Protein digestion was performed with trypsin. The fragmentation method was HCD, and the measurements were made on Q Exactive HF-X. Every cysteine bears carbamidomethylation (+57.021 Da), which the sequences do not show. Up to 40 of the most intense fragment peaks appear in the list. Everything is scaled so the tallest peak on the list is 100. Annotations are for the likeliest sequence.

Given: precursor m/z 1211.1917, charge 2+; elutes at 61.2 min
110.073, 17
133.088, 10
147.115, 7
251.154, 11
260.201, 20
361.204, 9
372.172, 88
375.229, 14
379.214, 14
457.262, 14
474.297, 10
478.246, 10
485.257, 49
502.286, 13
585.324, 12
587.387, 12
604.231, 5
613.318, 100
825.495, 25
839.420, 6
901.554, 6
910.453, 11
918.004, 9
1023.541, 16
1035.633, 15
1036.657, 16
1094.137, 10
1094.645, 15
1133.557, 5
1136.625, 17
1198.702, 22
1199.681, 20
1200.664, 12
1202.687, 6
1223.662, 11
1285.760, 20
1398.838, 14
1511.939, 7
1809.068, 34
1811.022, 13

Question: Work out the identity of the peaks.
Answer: y1 at 147.115; y2 at 260.201; y3 at 375.229; y4 at 474.297; y5 at 587.387; y8 at 901.554; y12 at 1285.760; y13 at 1398.838; y17 at 1809.068; y20^2+ at 1094.137; b3 at 372.172; b4 at 485.257; b5 at 613.318; b7 at 839.420; b8 at 910.453; b9 at 1023.541; b10 at 1136.625; b11 at 1223.662; b17^2+ at 918.004; a4 at 457.262; a5 at 585.324; prec-NH3^2+ at 1202.687; internal-HI at 251.154; internal-HIQ at 379.214; immonium H at 110.073; y20^2+ iso1 at 1094.645

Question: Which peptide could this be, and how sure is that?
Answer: YAHIQPEAIISPTVTNVLVDLK, 0.99